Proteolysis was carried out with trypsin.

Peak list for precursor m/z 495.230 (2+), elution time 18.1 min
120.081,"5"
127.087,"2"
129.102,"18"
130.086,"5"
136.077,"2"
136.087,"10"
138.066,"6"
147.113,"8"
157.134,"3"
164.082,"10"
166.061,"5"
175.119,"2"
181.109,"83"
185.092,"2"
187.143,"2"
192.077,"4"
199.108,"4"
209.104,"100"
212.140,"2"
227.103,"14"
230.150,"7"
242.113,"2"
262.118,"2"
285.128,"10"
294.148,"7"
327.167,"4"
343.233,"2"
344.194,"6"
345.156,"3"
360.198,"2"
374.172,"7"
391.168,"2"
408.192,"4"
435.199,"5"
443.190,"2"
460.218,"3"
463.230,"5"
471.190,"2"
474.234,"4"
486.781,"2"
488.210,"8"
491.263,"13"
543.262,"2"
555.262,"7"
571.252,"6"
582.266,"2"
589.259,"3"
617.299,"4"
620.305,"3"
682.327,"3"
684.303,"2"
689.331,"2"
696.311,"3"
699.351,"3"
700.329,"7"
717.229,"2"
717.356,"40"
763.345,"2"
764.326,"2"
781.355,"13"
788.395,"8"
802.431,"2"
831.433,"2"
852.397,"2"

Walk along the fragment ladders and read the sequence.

The precursor has m/z 495.230 and charge 2+, which gives a neutral mass of 988.445 Da.

y series from the C-terminal end, starting value H2O + H+ (19.018):
y1 147.113: +128.095 = K
y2 294.148: +147.035 = M(+15.99)
y3 408.192: +114.044 = N
y4 555.262: +147.070 = F
y5 684.303: +129.041 = E
y6 781.355: +97.052 = P
y7 852.397: +71.042 = A
MH+ exceeds the last y ion by 137.06, corresponding to H

b fragments, read from the N-terminus, starting with one proton (1.007):
b2 209.104: +208.097 = possibly A + H (order not shown)
b4 435.199: +226.095 = possibly E + P (order not shown)
b5 582.266: +147.067 = F
b6 696.311: +114.045 = N
Difference between MH+ less water and the last b ion: 275.13 = possibly F + Q, or K + M(+15.99) (order not shown)

matched_peptide = HAPEFNM[Oxidation]K; calculated_mass = 988.444 Da.

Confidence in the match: confident, 99%
Peaks accounted for:
* 147.11 = y(1)
* 294.15 = y(2)
* 408.19 = y(3)
* 555.26 = y(4)
* 684.30 = y(5)
* 781.36 = y(6)
* 852.40 = y(7)
* 209.10 = b(2)
* 435.20 = b(4)
* 582.27 = b(5)
* 696.31 = b(6)
* 129.10 = y(1)-H2O
* 130.09 = y(1)-NH3
* 230.15 = y(2)-CH4SO
* 344.19 = y(3)-CH4SO
* 391.17 = y(3)-NH3
* 491.26 = y(4)-CH4SO
* 620.31 = y(5)-CH4SO
* 717.36 = y(6)-CH4SO
* 763.35 = y(6)-H2O
* 764.33 = y(6)-NH3
* 788.40 = y(7)-CH4SO
* 181.11 = a(2)
* 463.23 = parent-CH4SO 2+
* 199.11 = int PE-CO
* 227.10 = int PE
* 262.12 = int FN
* 374.17 = int PEF
* 120.08 = imm F